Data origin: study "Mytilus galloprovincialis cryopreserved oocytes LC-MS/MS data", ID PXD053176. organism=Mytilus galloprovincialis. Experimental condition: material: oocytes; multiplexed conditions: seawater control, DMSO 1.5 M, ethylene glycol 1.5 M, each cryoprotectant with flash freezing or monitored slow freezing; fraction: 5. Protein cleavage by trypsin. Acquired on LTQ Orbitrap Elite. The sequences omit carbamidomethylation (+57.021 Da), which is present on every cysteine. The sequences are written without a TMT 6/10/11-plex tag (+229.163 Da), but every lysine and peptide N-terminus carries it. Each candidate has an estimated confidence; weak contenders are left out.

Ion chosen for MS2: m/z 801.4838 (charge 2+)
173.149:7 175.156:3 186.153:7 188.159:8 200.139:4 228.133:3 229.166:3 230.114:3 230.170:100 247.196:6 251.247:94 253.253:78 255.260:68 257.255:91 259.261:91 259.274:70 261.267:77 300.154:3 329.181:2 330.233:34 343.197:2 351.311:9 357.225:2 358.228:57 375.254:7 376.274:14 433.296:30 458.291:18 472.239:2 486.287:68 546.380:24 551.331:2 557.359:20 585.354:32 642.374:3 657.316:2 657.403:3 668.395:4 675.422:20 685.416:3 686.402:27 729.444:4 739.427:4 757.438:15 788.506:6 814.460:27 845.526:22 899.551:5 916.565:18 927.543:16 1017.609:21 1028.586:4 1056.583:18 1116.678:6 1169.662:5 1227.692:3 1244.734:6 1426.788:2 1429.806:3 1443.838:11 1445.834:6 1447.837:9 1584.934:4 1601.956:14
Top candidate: QQVTAGLELGK [secure, 99%]
Modified residues: only the fixed ones
Molecular formula: C65[13C]8H126N16[15N]2O21
Theoretical neutral mass: 1600.9554 Da
Mass error: -1.5 ppm
Matched intensity: 49%
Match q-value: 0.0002
Species: Mytilus galloprovincialis
Neutral mass: 1600.953 Da
Ion assignments: internal-TAG at 230.114 | cleaved tag at 230.170 | internal-GLE at 300.154 | internal-QVT at 329.181 | a1+ at 330.233 | internal-TAGL at 343.197 | b1+ at 358.228 | y1+ at 376.274 | y2+ at 433.296 | a2+ at 458.291 | b2+ at 486.287 | y3+ at 546.380 | a3+ at 557.359 | b3+ at 585.354 | b4-H2O+ at 668.395 | y4+ at 675.422 | b4+ at 686.402 | a5+ at 729.444 | b5-H2O+ at 739.427 | b5+ at 757.438 | y5+ at 788.506 | b6+ at 814.460 | y6+ at 845.526 | a7+ at 899.551 | y7+ at 916.565 | b7+ at 927.543 | y8+ at 1017.609 | a8+ at 1028.586 | b8+ at 1056.583 | y9+ at 1116.678 | b9+ at 1169.662 | y10+ at 1244.734 | parent+ at 1601.956